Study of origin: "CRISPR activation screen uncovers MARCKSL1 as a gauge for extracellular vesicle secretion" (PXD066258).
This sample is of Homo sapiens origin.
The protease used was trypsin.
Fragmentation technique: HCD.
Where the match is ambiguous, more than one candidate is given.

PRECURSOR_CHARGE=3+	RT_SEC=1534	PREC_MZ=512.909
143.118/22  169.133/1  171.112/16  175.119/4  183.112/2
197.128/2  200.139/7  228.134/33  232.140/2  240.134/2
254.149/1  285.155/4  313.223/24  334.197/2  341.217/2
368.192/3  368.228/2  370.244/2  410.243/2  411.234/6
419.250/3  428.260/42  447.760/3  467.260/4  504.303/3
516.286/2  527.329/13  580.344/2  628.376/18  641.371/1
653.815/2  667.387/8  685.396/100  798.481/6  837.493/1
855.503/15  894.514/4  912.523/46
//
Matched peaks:
m/z 175.119: y1 +R
m/z 419.250: y3 +LM
m/z 516.286: y8(2+)
m/z 653.815: y10(2+) +C[Carbamidomethyl]D
Peptide call: TEC[Carbamidomethyl]DVREVELMR
Chance of being right: 90%
PTMs: carbamidomethylation on C3
Chemical formula: C61H105N19O23S2
Calculated mass: 1535.7072 Da
Intensity explained: 3%
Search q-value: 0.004
Species: Homo sapiens
Measured neutral mass: 1535.705 Da
Residues the ladder does not order: T1-E2, C3-D4, V5-E9, L10-M11